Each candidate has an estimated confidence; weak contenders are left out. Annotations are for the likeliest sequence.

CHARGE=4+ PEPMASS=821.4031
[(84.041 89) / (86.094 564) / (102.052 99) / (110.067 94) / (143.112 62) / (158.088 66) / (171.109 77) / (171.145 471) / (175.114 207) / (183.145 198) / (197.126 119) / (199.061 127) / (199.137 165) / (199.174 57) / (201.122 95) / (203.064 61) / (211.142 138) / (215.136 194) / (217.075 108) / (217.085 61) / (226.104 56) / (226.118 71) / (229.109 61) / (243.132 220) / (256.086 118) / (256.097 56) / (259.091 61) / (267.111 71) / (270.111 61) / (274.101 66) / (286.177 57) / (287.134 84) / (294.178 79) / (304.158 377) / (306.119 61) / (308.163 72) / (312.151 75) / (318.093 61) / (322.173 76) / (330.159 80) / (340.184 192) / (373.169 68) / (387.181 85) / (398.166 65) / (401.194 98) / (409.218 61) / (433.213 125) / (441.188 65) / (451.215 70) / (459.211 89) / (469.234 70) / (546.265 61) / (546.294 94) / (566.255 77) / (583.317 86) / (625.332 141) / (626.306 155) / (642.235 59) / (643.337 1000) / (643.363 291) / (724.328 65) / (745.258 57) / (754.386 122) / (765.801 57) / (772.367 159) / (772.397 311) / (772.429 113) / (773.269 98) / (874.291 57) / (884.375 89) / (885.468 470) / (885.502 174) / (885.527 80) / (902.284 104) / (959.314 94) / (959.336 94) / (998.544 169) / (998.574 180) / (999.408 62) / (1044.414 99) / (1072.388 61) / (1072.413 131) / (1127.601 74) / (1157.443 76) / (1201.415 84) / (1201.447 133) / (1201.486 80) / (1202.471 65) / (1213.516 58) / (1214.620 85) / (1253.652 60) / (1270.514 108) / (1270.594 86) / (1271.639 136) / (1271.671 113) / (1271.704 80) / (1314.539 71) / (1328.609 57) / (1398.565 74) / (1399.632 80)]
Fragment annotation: 175.114 y1; 304.158 y2; 433.213 y3; 546.294 y4; 643.337 y5; 322.173 y5 2+; 772.397 y6; 885.468 y7; 998.544 y8; 1127.601 y9; 1214.620 y10; 1271.639 y11; 199.137 b2; 286.177 b3; 401.194 b4; 1157.443 b11; 1270.514 b12; 1399.632 b13; 158.088 y1-NH3; 287.134 y2-NH3; 625.332 y5-H2O; 626.306 y5-NH3; 754.386 y6-H2O; 1253.652 y11-H2O; 171.145 a2; 171.109 int GI; 183.145 int PL-CO; 197.126 int IT-H2O; 203.064 int SD; 211.142 int PL; 215.136 int IT; 217.085 int TD; 243.132 int IE; 259.091 int EE; 267.111 int HE; 274.101 int GSE; 312.151 int ITD-H2O; 318.093 int SDD; 330.159 int ITD; 340.184 int IEP; 373.169 int VGSE; 387.181 int GSEL; 459.211 int EITD; 469.234 int EPLE; 84.041 imm(E-H2O); 86.094 imm(L/I); 102.052 imm(E)
Top candidate: VVSDDC(cam)GTHEGIEITDIAVGSELIEPLEER (near certain, 99%)
PTMs: carbamidomethylation on C6
Elemental formula: C138H224N36O54S
Calculated monoisotopic mass: 3281.5609 Da
Precursor error: +6.8 ppm
Share of listed intensity explained: 62%
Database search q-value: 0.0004
Protein: Bifunctional DNA-directed RNA polymerase subunit beta-beta' (rpoBC, O25806)
Protein positions: 2174-2203
Protein's organism: Helicobacter pylori
Neutral mass: 3281.583 Da
Order not fixed by the main ion series: D5-G11, I14-V19

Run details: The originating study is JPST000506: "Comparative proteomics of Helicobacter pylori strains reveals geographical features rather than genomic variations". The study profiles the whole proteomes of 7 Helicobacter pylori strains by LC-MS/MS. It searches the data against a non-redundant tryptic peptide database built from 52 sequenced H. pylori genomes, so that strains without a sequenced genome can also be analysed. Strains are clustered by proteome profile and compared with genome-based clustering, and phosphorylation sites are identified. Sample conditions: organism: Helicobacter pylori. The peptides result from digestion with trypsin.